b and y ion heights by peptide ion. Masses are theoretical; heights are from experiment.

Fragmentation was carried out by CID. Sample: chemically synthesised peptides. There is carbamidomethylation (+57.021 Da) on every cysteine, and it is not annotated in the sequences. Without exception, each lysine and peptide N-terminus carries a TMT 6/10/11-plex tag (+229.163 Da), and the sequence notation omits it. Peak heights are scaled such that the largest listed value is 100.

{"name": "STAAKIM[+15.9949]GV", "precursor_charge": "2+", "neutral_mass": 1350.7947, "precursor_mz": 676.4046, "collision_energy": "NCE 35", "Mz": [317.202, 322.143, 418.250, 435.227, 459.295, 467.783, 489.287, 515.837, 560.324, 589.354, 617.865, 792.485, 863.522, 917.582, 934.559, 1030.666, 1035.607, 1177.702], "intensity": [11, 2, 11, 1, 23, 1, 13, 100, 12, 31, 12, 8, 11, 8, 9, 6, 10, 2], "ion": ["b1", "y3", "b2", "y4", "b5^2+", "y7^2+", "b3", "b6^2+", "b4", "b7^2+", "b8^2+", "y5", "y6", "b5", "y7", "b6", "y8", "b7"]}

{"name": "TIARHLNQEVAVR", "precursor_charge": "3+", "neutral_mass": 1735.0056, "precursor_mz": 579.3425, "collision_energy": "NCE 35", "Mz": [175.119, 274.187, 287.171, 331.218, 336.224, 345.224, 404.753, 408.222, 444.302, 461.295, 464.764, 515.339, 518.317, 533.294, 573.336, 582.346, 611.344, 646.863, 671.440, 696.401, 701.394, 703.405, 731.920, 781.454, 808.499, 815.437, 928.521, 1065.580], "intensity": [11, 1, 2, 5, 8, 6, 3, 2, 26, 7, 8, 17, 10, 16, 30, 6, 4, 68, 8, 47, 11, 19, 100, 61, 2, 20, 10, 8], "ion": ["y1", "y2", "y5^2+", "b1", "b4^2+", "y3", "b5^2+", "y7^2+", "b2", "b6^2+", "y8^2+", "b3", "b7^2+", "y9^2+", "y5", "b8^2+", "y10^2+", "y11^2+", "b4", "b10^2+", "y6", "y12^2+", "b11^2+", "b12^2+", "b5", "y7", "y8", "y9"]}

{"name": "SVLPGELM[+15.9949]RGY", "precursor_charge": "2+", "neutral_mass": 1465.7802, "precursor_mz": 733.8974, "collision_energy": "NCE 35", "Mz": [416.271, 529.355, 614.850, 643.360, 655.323, 812.472, 938.440, 1051.524], "intensity": [50, 100, 50, 25, 25, 50, 75, 25], "ion": ["b2", "b3", "b9^2+", "b10^2+", "y5", "b6", "y8", "y9"]}